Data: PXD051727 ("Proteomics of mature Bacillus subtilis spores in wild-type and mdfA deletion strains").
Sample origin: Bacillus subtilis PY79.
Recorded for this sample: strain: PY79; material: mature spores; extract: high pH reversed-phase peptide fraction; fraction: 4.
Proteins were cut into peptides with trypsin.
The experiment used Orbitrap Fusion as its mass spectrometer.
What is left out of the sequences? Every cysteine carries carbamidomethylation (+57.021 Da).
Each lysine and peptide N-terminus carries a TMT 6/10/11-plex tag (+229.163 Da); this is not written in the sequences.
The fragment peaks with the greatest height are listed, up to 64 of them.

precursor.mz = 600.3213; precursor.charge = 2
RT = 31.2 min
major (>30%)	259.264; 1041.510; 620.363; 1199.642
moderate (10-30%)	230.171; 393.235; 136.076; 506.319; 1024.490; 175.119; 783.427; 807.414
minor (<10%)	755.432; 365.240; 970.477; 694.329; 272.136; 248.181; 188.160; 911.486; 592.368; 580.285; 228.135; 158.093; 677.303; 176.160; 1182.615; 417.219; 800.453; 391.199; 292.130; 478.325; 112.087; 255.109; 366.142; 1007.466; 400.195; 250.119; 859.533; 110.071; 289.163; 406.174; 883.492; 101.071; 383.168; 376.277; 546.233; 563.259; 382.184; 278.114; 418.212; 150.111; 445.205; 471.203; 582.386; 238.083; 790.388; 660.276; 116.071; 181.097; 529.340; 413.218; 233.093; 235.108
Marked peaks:
* 620.363 = b3
* 1199.642 = precursor
* 230.171 = cleaved tag
* 393.235 = b1
* 136.076 = immonium Y
* 506.319 = b2
* 175.119 = y1
* 783.427 = b4
* 807.414 = y6
* 755.432 = a4
* 365.240 = a1
* 694.329 = y5
* 272.136 = y2-NH3
* 911.486 = b5
* 592.368 = a3
* 580.285 = y4
* 158.093 = y1-NH3
* 677.303 = y5-NH3
* 417.219 = y3
* 391.199 = LNY internal
* 478.325 = a2
* 112.087 = immonium R-NH3
* 400.195 = y3-NH3
* 289.163 = y2
* 406.174 = NYQ internal
* 883.492 = a5
* 101.071 = immonium Q
* 563.259 = y4-NH3
* 790.388 = y6-NH3
Peptide call: YLNYQNR 0.99
Calculated monoisotopic mass: 1198.6298 Da
Mass error: -1.4 ppm
Explained intensity: 50%
Bonds covered: 6 of 6
Organism: Bacillus subtilis
Observed mass: 1198.628 Da